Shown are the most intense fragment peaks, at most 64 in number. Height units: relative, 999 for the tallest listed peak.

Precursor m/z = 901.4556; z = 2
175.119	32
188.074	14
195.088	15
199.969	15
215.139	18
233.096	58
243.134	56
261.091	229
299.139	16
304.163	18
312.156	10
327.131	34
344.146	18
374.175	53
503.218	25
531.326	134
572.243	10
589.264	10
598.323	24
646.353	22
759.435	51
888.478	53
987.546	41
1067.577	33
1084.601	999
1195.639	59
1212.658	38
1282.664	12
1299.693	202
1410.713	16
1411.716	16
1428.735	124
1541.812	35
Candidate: MEIESQPVELDKVER
Confidence in the match: 99%
Formula: C76H128N20O28S
Theoretical neutral mass: 1800.8928 Da
Precursor mass error: +2.2 ppm
Share of listed intensity explained: 95%
Backbone bonds with an ion: 12 of 14
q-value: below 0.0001
Matched peaks:
- 175.119: y1
- 215.139: int EI-CO
- 233.096: a2
- 243.134: int EI
- 261.091: b2
- 304.163: y2
- 374.175: b3
- 503.218: b4
- 531.326: y4
- 572.243: b5-H2O
- 598.323: y10-NH3++
- 646.353: y5
- 759.435: y6
- 888.478: y7
- 987.546: y8
- 1067.577: y9-NH3
- 1084.601: y9
- 1195.639: y10-NH3
- 1212.658: y10
- 1282.664: y11-NH3
- 1299.693: y11
- 1410.713: y12-H2O
- 1411.716: y12-NH3
- 1428.735: y12
- 1541.812: y13

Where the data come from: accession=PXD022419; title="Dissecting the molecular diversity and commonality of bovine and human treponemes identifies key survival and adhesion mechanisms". Sample conditions: organism: Treponema phagedenis; material: cell pellet. The enzyme used for digestion was trypsin. MS/MS acquired on Q Exactive.